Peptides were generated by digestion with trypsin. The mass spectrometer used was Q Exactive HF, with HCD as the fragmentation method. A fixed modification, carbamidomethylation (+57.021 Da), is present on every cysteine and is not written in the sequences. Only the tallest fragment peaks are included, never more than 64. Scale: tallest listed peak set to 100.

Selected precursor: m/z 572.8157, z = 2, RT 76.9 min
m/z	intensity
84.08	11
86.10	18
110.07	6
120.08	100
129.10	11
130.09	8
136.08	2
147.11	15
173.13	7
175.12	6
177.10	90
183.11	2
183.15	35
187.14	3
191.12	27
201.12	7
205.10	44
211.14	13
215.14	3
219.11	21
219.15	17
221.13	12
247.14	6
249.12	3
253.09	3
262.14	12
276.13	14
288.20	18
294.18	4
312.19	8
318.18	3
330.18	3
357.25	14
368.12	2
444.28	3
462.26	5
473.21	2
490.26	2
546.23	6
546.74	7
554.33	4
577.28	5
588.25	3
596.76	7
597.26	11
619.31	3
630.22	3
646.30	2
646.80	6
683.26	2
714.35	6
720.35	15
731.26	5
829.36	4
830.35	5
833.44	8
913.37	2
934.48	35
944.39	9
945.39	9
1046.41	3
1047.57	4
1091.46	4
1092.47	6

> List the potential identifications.
PITITESDIR - 99%

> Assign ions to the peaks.
  86.10 imm. L/I
  175.12 y1
  183.15 a2
  211.14 b2
  288.20 y2
  294.18 b3-H2O
  312.19 b3
  490.26 y4
  619.31 y5
  720.35 y6
  833.44 y7
  934.48 y8
  1047.57 y9

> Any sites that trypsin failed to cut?
No missed cleavages.

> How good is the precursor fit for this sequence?
The calculated m/z is 572.8141, so the error is +2.9 ppm.

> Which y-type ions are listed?
y1, y2, y4, y5, y6, y7, y8 and y9.